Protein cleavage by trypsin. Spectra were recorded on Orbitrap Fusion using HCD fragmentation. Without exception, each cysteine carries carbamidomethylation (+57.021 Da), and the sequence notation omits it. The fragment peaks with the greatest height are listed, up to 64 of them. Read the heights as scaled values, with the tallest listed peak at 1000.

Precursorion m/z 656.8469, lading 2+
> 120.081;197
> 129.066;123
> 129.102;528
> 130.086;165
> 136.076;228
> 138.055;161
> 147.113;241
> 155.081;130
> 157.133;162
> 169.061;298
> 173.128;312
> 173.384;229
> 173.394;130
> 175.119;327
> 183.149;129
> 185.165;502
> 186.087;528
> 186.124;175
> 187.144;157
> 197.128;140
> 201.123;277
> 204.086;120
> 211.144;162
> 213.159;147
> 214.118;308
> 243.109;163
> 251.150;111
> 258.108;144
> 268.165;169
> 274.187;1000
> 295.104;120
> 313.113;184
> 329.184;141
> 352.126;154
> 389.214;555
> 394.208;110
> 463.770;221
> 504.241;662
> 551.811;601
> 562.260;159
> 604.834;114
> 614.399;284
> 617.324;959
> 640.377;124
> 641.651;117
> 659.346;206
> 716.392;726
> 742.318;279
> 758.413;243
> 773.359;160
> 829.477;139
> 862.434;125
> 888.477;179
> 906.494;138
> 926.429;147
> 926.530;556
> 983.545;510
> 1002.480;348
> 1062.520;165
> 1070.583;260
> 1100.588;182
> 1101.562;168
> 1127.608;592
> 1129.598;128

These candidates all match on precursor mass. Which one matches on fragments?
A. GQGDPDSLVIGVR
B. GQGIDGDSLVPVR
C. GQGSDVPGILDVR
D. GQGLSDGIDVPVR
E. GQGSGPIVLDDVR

Candidate E. Matched b and y ion counts: 6 for A, 6 for B, 8 for C, 6 for D and 14 for E.

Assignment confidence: very high
Peak identities:
| m/z | ion |
|---|---|
| 175.119 | y1+ |
| 274.187 | y2+ |
| 389.214 | y3+ |
| 504.241 | y4+ |
| 617.324 | y5+ |
| 716.392 | y6+ |
| 829.477 | y7+ |
| 926.530 | y8+ |
| 463.770 | y8++ |
| 983.545 | y9+ |
| 1070.583 | y10+ |
| 1127.608 | y11+ |
| 186.087 | b2+ |
| 243.109 | b3+ |
| 169.061 | b2-NH3+ |
| 313.113 | b4-NH3+ |
| 155.081 | internal-GP |
| 183.149 | internal-PI-CO |
| 185.165 | internal-IV-CO |
| 211.144 | internal-PI |
| 213.159 | internal-IV |
| 268.165 | internal-GPI |